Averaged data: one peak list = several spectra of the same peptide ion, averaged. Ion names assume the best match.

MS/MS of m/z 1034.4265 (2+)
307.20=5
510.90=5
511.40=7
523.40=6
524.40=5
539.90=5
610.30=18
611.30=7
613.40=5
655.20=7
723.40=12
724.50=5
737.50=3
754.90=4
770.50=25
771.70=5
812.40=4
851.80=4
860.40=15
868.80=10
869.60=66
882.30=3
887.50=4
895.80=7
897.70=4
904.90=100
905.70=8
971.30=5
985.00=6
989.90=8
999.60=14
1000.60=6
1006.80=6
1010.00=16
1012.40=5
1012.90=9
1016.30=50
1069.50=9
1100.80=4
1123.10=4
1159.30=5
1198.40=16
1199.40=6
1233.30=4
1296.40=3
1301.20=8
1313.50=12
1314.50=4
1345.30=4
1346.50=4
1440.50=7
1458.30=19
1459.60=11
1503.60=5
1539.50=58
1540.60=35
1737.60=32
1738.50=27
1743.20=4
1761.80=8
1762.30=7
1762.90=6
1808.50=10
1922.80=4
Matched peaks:
307.20  y2
511.40  b5-18
523.40  y4
610.30  y5
611.30  y5 isotope
723.40  y6
724.50  y6 isotope
737.50  b7-18
770.50  y12^2
860.40  y14-18^2
869.60  y14^2
904.90  y15^2
985.00  y16^2
999.60  b9
1000.60  b9 isotope
1069.50  y8
1159.30  b10
1198.40  y9
1199.40  y9 isotope
1296.40  y10-17
1313.50  y10
1314.50  y10 isotope
1440.50  b12-18
1458.30  b12
1539.50  y12
1540.60  y12 isotope
1737.60  y14
1738.50  y14 isotope
1761.80  b15
1808.50  y15
Interpretation: VC[Carbamidomethyl]APTPEDEC[Carbamidomethyl]WLSTDC[Carbamidomethyl]K (0.99)
Mods: carbamidomethylation on C2, carbamidomethylation on C10 and carbamidomethylation on C16
Formula: C85H130N22O32S3
Calculated monoisotopic mass: 2066.8384 Da
Explained intensity: 69%
Order not fixed by the main ion series: P4-T5, P6-E7, T14-D15, C16-K17

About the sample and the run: The sample is from Schizosaccharomyces pombe. MS/MS fragmentation: CID. Expect fragment mass errors of up to 0.5 m/z.